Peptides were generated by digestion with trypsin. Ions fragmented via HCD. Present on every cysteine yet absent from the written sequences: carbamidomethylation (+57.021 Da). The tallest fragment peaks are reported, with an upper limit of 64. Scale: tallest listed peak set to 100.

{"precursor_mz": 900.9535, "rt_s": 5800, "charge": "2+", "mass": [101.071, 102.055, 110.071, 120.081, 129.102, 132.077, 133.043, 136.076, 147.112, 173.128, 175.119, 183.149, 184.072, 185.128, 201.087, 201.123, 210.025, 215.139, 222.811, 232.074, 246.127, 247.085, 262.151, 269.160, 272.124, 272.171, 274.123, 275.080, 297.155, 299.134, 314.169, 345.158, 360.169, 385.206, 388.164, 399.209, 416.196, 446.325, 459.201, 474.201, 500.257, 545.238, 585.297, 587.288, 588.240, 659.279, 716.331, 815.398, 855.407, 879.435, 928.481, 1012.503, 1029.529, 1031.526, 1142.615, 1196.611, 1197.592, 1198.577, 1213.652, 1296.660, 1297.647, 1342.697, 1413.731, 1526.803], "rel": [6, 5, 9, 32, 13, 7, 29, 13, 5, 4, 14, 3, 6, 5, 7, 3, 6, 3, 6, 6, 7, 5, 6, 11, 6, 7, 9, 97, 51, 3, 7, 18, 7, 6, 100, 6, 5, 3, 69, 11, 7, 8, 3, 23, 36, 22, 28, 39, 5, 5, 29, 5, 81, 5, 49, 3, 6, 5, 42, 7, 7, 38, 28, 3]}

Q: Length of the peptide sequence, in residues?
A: The peptide is 16 residues long.

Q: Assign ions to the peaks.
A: 175.119 (y1 +R) | 262.151 (y2 +S) | 399.209 (y3 +H) | 500.257 (y4 +T) | 587.288 (y5 +S) | 716.331 (y6 +E) | 815.398 (y7 +V) | 928.481 (y8 +L) | 1029.529 (y9 +T) | 1142.615 (y10 +I) | 1213.652 (y11 +A) | 1342.697 (y12 +E) | 1413.731 (y13 +A) | 1526.803 (y14 +L) | 275.080 (b2 +[+43.0058]-AC) | 388.164 (b3 +L) | 459.201 (b4 +A) | 588.240 (b5 +E) | 659.279 (b6 +A) | 1012.503 (y9-17) | 855.407 (b8-18) | 247.085 (a2) | 360.169 (a3) | 185.128 (internal LA) | 201.087 (internal AE) | 215.139 (internal IT) | 246.127 (internal CL-28) | 272.124 (internal AEA) | 274.123 (internal CL) | 314.169 (internal LAE) | 345.158 (internal CLA) | 385.206 (internal LAEA) | 474.201 (internal CLAE) | 102.055 (imm(E)) | 110.071 (imm(H)) | 133.043 (imm(C(cam)))

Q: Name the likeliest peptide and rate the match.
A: [+43.0058]-ACLAEAITLVESTHSR, 0.99

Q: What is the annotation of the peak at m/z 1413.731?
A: The annotation at m/z 1413.731 is y13, which stands for the last 13 residues (AEAITLVESTHSR), charge 1+.

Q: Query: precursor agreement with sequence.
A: Theoretical m/z = 900.9491, thus error = +4.9 ppm.